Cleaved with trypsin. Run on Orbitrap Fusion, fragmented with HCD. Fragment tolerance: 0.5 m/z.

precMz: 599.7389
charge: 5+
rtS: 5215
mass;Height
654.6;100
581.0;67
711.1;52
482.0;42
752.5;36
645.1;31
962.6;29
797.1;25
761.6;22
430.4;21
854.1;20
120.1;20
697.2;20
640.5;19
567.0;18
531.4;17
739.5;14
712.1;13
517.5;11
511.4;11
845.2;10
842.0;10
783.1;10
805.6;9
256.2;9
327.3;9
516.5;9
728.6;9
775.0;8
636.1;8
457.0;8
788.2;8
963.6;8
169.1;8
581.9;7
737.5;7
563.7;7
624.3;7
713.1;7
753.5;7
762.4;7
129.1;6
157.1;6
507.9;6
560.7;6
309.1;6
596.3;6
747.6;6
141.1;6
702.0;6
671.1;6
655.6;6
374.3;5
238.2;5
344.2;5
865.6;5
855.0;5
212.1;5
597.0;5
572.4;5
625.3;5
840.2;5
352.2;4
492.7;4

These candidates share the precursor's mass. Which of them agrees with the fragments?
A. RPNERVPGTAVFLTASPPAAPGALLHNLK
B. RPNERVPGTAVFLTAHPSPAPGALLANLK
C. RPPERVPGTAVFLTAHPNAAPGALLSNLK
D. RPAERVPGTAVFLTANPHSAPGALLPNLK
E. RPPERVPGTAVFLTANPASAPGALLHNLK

E = RPPERVPGTAVFLTANPASAPGALLHNLK. In terms of matched b and y ions, the counts are 17 for A, 9 for B, 20 for C, 7 for D and 27 for E.

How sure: 99%
Fragment assignments: 120.1: imm F; 256.2: y4++; 374.3: y3; 482.0: y9++; 511.4: y4; 517.5: y10++; 531.4: b10++; 581.0: b11++; 624.3: y5; 645.1: y13++; 654.6: b12++; 711.1: b13++ or b21+++; 728.6: y15-H2O++; 752.5: b14-H2O++; 761.6: b14++; 797.1: b15++; 854.1: b16++; 865.6: y8; 962.6: y9; 963.6: y9 isotope